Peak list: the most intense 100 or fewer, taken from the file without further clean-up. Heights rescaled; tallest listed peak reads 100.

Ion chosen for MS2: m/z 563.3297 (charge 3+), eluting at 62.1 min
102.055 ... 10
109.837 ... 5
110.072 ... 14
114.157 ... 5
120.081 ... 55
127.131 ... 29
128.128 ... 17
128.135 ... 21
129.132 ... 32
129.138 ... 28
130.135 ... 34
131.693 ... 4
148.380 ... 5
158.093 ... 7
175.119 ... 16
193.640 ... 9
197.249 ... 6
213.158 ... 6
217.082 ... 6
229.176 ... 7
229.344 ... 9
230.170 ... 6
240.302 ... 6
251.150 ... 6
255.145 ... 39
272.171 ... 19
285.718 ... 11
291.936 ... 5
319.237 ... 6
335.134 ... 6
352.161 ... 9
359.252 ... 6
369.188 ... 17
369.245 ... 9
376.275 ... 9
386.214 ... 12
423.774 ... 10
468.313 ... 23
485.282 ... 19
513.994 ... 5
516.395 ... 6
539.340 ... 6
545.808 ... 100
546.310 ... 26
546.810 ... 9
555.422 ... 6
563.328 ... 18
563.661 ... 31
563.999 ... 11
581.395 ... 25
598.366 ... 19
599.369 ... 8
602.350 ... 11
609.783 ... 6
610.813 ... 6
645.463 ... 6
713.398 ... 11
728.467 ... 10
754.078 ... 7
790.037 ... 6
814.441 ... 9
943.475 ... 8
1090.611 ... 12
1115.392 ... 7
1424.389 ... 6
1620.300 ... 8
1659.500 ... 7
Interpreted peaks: 102.055 = imm E, 120.081 = imm F, 127.131 = tag reporter, 128.128 = tag reporter, 128.135 = tag reporter, 129.132 = tag reporter, 129.138 = tag reporter, 130.135 = tag reporter, 158.093 = y1-NH3, 175.119 = y1, 193.640 = b1++, 213.158 = int. VL, 217.082 = int. TD, 230.170 = whole tag, 255.145 = y2-NH3, 272.171 = y2, 369.188 = y3-NH3, 386.214 = y3, 468.313 = b2-NH3, 485.282 = y4, 545.808 = b7++, 546.310 = b7++ isotope, 546.810 = b7++ 2nd isotope, 563.328 = prec+++, 563.661 = prec+++ isotope, 563.999 = prec+++ 2nd isotope, 581.395 = b3-NH3, 598.366 = y5, 599.369 = y5 isotope, 602.350 = b8++, 713.398 = y6, 728.467 = b4-NH3, 814.441 = y7, 943.475 = y8, 1090.611 = b7
Assignment: [+229.1629]-RVLFETDLVNPR (0.99)
Mods: a TMT 6/10/11-plex tag on the N-terminus
Explained intensity: 76%
Bond coverage: 9 of 11
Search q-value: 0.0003
Residues whose order the peaks leave open: V2-F4

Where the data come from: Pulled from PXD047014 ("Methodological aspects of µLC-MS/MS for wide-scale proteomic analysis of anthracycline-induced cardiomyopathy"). Organism of origin: Oryctolagus cuniculus. Protease used: trypsin. The instrument in this experiment was Q Exactive; ions were fragmented by HCD.